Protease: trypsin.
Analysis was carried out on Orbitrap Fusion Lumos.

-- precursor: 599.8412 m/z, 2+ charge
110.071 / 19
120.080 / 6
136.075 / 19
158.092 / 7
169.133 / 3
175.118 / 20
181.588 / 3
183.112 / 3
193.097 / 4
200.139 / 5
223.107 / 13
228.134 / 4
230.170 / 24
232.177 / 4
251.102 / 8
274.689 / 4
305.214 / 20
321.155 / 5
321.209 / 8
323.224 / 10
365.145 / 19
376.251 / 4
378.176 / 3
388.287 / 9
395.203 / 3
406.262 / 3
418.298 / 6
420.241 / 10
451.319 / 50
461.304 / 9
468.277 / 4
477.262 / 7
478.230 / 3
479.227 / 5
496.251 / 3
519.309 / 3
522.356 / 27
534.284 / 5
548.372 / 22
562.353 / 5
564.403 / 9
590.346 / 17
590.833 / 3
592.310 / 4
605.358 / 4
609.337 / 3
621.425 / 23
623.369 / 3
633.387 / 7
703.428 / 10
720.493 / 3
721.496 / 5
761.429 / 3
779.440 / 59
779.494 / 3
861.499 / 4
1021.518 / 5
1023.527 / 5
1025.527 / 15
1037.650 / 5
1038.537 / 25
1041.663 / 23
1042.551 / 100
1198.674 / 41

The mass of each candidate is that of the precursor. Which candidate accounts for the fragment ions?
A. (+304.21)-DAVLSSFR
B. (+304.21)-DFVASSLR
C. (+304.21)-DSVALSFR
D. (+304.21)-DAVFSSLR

A

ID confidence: 0.85
Peaks accounted for:
  779.440 y7
  1198.674 precursor
  175.118 y1
  305.214 cleaved tag
  590.346 b3
  420.241 b1
  703.428 b4
  158.092 y1-NH3
  120.080 Imm-F
  479.227 y4-NH3
  562.353 a3
  592.310 y5-NH3
  761.429 y7-H2O
  609.337 y5
  590.833 precursor-H2O 2+
  496.251 y4